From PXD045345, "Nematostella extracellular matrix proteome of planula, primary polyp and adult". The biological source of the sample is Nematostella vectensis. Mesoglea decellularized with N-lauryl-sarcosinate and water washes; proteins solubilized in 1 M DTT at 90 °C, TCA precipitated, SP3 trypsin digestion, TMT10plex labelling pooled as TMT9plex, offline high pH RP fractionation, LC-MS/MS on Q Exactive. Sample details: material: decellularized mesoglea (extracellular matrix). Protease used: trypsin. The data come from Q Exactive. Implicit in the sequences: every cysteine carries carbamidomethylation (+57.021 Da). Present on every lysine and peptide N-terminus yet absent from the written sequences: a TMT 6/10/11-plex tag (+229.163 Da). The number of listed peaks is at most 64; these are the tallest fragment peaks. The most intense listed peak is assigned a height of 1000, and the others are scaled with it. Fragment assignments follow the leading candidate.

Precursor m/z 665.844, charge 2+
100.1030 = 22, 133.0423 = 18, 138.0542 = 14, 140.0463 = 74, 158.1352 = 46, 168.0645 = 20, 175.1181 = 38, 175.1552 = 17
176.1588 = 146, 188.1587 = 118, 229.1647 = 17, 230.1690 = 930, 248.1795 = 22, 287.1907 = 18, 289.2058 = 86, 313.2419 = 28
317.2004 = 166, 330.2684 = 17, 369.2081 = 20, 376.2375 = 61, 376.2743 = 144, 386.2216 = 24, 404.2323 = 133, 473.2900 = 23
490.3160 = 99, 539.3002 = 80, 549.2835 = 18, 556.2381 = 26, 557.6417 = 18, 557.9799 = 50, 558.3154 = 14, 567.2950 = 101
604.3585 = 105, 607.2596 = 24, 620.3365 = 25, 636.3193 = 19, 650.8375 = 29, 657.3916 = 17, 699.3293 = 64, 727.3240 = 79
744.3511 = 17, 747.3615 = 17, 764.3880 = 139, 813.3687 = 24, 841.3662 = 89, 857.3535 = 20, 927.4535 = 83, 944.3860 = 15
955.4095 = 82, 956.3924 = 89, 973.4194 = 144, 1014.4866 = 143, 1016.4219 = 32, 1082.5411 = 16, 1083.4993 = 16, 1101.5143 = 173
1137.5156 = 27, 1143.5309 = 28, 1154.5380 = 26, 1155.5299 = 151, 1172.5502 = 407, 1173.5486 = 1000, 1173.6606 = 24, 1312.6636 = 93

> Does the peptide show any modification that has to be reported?
No reportable modification.

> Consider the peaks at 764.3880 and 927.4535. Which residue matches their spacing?
The step is 163.0655; tyrosine (Y) has residue mass 163.0633 and matches it.

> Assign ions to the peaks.
imm C(cam) = 133.0423 | whole tag = 230.1690 | a1 = 289.2058 | b1 = 317.2004 | a2 = 376.2375 | y1 = 376.2743 | b2-H2O = 386.2216 | b2 = 404.2323 | y2-NH3 = 473.2900 | y2 = 490.3160 | a3 = 539.3002 | b3-H2O = 549.2835 | b3 = 567.2950 | y3 = 604.3585 | a4 = 699.3293 | b4 = 727.3240 | y4-NH3 = 747.3615 | y4 = 764.3880 | a5 = 813.3687 | b5 = 841.3662 | y5 = 927.4535 | b6 = 955.4095 | y6 = 1014.4866

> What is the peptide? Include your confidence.
1. SSYCNNK, 99%

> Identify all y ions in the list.
y1, y2, y3, y4, y5 and y6.

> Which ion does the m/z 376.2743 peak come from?
m/z 376.2743 is assigned as y1, that is, the last residue (K), charge 1+.